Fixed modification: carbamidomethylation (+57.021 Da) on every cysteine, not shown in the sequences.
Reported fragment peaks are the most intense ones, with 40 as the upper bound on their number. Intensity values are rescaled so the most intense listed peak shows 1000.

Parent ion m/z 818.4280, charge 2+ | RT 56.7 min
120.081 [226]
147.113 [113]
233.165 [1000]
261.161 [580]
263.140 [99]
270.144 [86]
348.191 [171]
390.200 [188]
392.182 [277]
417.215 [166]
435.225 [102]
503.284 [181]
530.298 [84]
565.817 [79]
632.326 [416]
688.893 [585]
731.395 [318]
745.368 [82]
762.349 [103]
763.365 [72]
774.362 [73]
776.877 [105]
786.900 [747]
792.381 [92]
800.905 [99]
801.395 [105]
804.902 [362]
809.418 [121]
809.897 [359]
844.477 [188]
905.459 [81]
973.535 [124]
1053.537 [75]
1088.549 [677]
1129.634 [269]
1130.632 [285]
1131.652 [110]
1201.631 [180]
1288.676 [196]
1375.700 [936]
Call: FISSLDELVELNEK
P(correct): 99%
Modifications: none; Monoisotopic mass: 1634.8403 Da; Precursor mass error: +0.7 ppm; Share of listed intensity explained: 60%; Organism: Homo sapiens; Residues whose order the peaks leave open: F1-I2, D6-E7, N12-E13
Peak assignments: 233.165 = a2, 1375.700 = y12, 1088.549 = y9, 261.161 = b2, 632.326 = y5, 731.395 = y6, 120.081 = F immonium, 1288.676 = y11, 844.477 = y7, 390.200 = y3, 503.284 = y4, 1201.631 = y10, 348.191 = b3, 417.215 = b4-18, 809.418 = precursor-18^2+, 147.113 = y1, 435.225 = b4, 792.381 = b7, 530.298 = b5-18, 905.459 = b8, 774.362 = b7-18

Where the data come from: Organism(s): Homo sapiens. The peptide ions were fragmented by HCD.